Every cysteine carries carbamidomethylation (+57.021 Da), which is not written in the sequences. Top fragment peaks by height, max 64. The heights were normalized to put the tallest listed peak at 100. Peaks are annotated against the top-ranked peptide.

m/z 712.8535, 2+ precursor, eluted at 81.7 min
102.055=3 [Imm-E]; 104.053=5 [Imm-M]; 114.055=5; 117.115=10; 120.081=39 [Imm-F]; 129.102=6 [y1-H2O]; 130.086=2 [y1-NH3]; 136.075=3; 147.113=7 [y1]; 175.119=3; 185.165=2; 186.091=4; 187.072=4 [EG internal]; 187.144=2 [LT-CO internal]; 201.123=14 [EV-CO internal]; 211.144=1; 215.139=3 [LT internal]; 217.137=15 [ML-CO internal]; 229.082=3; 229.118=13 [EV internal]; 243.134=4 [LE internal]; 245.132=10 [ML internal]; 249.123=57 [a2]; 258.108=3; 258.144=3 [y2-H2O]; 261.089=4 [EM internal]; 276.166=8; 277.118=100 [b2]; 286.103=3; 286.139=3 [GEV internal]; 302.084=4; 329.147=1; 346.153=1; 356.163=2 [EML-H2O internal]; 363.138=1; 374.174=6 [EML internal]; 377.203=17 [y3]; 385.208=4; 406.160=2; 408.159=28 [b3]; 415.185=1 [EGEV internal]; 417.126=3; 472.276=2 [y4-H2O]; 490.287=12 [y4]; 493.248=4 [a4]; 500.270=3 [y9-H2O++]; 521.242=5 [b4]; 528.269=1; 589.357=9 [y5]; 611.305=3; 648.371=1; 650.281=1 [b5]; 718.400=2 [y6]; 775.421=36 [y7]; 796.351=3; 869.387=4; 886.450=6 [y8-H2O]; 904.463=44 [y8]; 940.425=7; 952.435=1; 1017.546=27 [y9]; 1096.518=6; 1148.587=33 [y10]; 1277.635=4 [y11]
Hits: {"FEMLEGEVLTEK": "99%"}
Mods: none | Monoisotopic mass: 1423.6905 Da | Precursor mass error: +1.4 ppm | Matched intensity: 86% | Backbone bonds with an ion: 10 of 11 | Residues whose order the peaks leave open: T10-E11

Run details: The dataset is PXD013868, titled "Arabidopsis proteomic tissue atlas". Organism(s): Arabidopsis thaliana. Digestion was done with trypsin. How were the spectra acquired? On Q Exactive HF, using HCD.